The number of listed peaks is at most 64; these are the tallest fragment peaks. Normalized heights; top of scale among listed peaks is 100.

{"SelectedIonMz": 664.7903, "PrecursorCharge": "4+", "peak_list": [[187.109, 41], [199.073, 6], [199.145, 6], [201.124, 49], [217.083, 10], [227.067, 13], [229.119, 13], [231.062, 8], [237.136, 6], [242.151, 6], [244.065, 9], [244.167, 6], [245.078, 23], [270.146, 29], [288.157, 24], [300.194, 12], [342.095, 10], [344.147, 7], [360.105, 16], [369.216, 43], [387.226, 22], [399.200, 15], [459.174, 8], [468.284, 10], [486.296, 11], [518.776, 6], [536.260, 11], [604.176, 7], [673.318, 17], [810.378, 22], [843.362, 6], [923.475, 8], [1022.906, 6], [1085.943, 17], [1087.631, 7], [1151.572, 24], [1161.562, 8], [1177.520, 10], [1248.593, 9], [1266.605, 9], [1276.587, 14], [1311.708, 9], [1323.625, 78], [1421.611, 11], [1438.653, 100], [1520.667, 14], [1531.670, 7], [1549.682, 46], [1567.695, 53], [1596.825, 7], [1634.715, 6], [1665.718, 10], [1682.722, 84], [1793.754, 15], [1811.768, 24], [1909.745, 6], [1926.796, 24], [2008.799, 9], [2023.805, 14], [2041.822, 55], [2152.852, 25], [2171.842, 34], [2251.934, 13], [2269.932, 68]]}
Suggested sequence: SVTVVEDDEDEDGDDLLHHHHVSG (prob. 0.99)
Formula: C109H162N32O46
Calculated monoisotopic mass: 2655.1321 Da
Mass error: -0.0 ppm
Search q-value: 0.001
Source protein: Isoform C of Prelamin-A/C (LMNA, P02545-2)
Location: 546-569
Specificity: one end was not made by the enzyme
What each peak is:
187.109 b2
199.145 int VV
201.124 int VT
217.083 int ED-28
227.067 int ED-18
229.119 int VE
231.062 int DD
237.136 int HV
245.078 int ED
270.146 b3-18
288.157 b3
300.194 int VTV
342.095 int EDD-18
344.147 int VED
360.105 int EDD
369.216 b4-18
387.226 b4
399.200 y4
459.174 int VEDD
468.284 b5-18
486.296 b5
518.776 y9(2+)
536.260 y5
673.318 y6
810.378 y7
1085.943 y19(2+)
1151.572 y10
1248.593 y11-18
1266.605 y11
1323.625 y12
1438.653 y13
1549.682 y14-18
1567.695 y14
1682.722 y15
1793.754 y16-18
1811.768 y16
1926.796 y17
2023.805 y18-18
2041.822 y18
2152.852 y19-18
2251.934 y20-18
2269.932 y20

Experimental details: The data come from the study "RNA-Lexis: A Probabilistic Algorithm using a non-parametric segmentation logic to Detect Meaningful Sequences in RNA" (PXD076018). The specimen is from Homo sapiens. For digestion, trypsin was used. MS used: Orbitrap Exploris 480. Processing: isotope clusters collapsed and converted to charge 1; other peaks left as measured.